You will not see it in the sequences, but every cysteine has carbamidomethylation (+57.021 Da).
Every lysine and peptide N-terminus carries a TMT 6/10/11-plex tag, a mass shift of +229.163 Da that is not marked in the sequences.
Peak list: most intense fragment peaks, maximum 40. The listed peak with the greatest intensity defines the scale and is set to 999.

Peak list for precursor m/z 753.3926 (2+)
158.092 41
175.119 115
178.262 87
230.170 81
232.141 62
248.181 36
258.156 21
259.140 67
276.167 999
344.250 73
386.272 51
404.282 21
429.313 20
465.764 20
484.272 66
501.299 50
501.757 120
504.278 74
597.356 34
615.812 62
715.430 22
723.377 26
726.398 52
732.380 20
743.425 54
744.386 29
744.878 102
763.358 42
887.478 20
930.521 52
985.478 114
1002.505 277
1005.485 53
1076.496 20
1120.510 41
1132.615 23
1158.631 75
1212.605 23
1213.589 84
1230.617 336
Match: RDLEGSDIDTR
Estimated confidence: very high, 99%
Elemental formula: C58[13C]4H105N18[15N]O24
Monoisotopic mass: 1504.7684 Da
Mass error: +1.5 ppm
Bonds covered: 7 of 10
Species: Cricetulus griseus
Neutral mass: 1504.771 Da
Fragment annotation: 158.092 (y1-NH3) | 175.119 (y1) | 230.170 (intact tag) | 258.156 (y2-H2O) | 259.140 (y2-NH3) | 276.167 (y2) | 386.272 (b1) | 484.272 (b2-NH3) | 501.299 (b2) | 501.757 (b7^2+) | 504.278 (y4) | 597.356 (b3-NH3) | 615.812 (b9^2+) | 715.430 (a4) | 726.398 (b4-NH3) | 743.425 (b4) | 744.386 (prec-H2O^2+) | 744.878 (prec-NH3^2+) | 763.358 (y7) | 887.478 (b6) | 985.478 (b7-NH3) | 1002.505 (b7) | 1005.485 (y9) | 1120.510 (y10) | 1212.605 (b9-H2O) | 1213.589 (b9-NH3) | 1230.617 (b9)

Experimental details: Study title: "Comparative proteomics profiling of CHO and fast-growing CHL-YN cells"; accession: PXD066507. This sample is of Cricetulus griseus origin. The sample: tmt channels: CHO-K1-IgG cells, CHL-YN-IgG cells, lung tissue (triplicates); fraction: 24. Proteolysis was carried out with trypsin. Measured on Orbitrap Fusion Lumos (HCD).